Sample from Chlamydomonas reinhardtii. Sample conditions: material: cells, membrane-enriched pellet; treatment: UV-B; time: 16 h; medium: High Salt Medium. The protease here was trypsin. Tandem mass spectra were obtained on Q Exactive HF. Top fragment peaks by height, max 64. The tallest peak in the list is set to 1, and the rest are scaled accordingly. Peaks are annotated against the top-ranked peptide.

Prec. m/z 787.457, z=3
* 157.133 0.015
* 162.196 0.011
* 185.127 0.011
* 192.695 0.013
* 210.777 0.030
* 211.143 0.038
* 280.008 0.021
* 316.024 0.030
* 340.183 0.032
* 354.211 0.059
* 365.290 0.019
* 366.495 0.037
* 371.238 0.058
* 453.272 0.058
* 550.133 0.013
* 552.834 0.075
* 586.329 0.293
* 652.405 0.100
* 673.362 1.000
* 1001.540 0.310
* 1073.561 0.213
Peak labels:
  157.133 a2
  185.127 b2
  211.143 internal PL
  340.183 internal LPE
  354.211 y3-NH3
  371.238 y3
  453.272 internal PLLE
  552.834 b10++
  586.329 y6
  673.362 y7
  1001.540 y10
Candidates: {"LAPLLEKLPELAASQLSGSAPVR": "good"}
Modified residues: none
Molecular formula: C106H182N28O32
Monoisotopic mass: 2359.3475 Da
Intensity explained: 80%
Cleavages seen: 6 of 22
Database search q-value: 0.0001
Source protein: Eukaryotic translation initiation factor 3 subunit A (CHLRE_13g564250v5, A0A2K3CZ51)
Protein positions: 424-446
Precursor neutral mass: 2359.349 Da
Order taken from the database: L1-A2, P3-E10, L11-A13, S14-L16, G18-A20, P21-R23